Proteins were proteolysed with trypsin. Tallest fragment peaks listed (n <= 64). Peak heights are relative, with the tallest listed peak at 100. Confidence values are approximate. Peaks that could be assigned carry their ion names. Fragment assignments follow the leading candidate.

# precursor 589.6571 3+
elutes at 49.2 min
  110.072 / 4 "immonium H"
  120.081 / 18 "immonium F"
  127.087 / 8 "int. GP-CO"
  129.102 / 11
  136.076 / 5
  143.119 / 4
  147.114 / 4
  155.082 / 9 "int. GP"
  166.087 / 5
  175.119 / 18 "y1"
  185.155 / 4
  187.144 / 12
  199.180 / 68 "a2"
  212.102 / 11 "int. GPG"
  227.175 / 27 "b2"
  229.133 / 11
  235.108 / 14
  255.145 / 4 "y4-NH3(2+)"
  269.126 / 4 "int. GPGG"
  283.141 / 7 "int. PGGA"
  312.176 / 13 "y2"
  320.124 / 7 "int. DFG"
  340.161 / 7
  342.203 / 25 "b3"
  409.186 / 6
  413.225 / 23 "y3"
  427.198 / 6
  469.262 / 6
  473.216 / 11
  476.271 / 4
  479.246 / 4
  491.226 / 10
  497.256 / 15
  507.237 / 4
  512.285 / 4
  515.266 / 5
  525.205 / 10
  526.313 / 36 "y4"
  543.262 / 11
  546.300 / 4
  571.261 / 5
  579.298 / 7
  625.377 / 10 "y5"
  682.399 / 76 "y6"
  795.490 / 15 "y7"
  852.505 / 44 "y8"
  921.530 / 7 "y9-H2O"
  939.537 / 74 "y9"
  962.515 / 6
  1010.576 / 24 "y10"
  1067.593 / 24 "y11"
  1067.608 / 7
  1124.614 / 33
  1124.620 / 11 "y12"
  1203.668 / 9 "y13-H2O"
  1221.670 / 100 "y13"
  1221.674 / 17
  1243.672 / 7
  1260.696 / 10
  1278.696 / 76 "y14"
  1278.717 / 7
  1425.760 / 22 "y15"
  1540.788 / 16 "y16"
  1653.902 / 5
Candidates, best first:
1. ILDFGPGGASGLGVLTHR	99%
Calculated monoisotopic mass: 1765.9475 Da; Share of listed intensity explained: 74%; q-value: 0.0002; Order taken from the database: none